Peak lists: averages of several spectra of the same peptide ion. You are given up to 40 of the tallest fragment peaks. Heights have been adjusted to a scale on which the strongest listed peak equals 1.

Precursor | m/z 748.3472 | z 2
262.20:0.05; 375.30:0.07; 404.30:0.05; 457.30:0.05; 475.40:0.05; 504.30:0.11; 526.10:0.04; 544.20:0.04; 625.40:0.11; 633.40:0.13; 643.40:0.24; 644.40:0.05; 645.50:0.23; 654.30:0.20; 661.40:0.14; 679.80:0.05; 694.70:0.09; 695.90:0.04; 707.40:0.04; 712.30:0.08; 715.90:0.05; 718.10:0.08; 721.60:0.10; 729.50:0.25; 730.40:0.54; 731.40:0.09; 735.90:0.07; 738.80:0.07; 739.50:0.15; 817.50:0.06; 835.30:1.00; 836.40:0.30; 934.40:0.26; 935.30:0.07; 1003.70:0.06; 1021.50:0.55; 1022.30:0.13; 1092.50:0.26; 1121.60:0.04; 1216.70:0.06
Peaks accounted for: y2 (262.20), y3 (375.30), b4 (404.30), b5-H2O (457.30), b5 (475.40), y4 (504.30), b6-H2O (544.20), y5 (633.40), b7-H2O (643.40), y12-H2O^2+ (645.50), y12^2+ (654.30), b7 (661.40), b8-H2O or y6-H2O (730.40), parent-H2O^2+ (739.50), y7-H2O (817.50), y7 (835.30), y7 isotope (836.40), y8 (934.40), y8 isotope (935.30), y9 (1021.50), y10 (1092.50), b11 (1121.60), b12-H2O (1216.70)
Peptide: TSSQASVSDEELSR
Confidence: 0.99
Modified residues: none | Formula: C58H98N18O28 | From protein: Protein slt1 (slt1, O13791) | Taxon: Schizosaccharomyces pombe | Order not shown by the fragments: T1-S2, S3-Q4, S8-D9, S13-R14

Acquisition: Sample origin: Schizosaccharomyces pombe. These are CID spectra. Fragments were measured at unit resolution, so match them within 0.5 m/z.